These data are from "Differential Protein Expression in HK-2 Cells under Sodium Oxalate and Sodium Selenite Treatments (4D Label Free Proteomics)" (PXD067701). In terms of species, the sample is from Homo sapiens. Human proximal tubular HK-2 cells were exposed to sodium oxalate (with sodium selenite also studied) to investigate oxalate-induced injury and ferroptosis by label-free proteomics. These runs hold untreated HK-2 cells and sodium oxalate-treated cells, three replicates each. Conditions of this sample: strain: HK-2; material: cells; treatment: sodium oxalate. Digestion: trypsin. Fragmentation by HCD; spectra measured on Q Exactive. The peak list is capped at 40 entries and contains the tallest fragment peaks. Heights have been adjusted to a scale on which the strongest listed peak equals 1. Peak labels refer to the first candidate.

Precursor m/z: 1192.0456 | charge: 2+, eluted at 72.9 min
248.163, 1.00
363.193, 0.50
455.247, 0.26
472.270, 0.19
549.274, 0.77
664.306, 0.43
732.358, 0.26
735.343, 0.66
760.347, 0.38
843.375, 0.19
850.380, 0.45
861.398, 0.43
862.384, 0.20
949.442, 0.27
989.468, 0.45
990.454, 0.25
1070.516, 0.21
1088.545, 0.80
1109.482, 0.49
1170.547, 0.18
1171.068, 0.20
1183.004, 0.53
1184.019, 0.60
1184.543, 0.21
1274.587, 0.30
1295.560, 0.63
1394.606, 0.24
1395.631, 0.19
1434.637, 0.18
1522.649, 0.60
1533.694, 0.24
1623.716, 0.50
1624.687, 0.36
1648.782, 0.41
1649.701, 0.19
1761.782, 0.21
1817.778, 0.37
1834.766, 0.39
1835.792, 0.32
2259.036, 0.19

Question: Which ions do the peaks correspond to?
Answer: 248.163 y2, 363.193 y3, 549.274 y4, 664.306 y5, 735.343 y6, 850.380 y7, 949.442 y8, 1109.482 y9, 1295.560 y10, 1394.606 y11, 1522.649 y13, 1623.716 y14, 1817.778 y16, 760.347 b7, 861.398 b8, 989.468 b10, 1088.545 b11, 1274.587 b12, 1434.637 b13, 1533.694 b14, 1834.766 b17, 843.375 b8-H2O, 1070.516 b11-H2O, 732.358 a7, 1183.004 precursor-H2O(2+)

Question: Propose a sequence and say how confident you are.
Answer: LGTYMGHTGAVWC(cam)VDADWDTK (almost certain, 99%)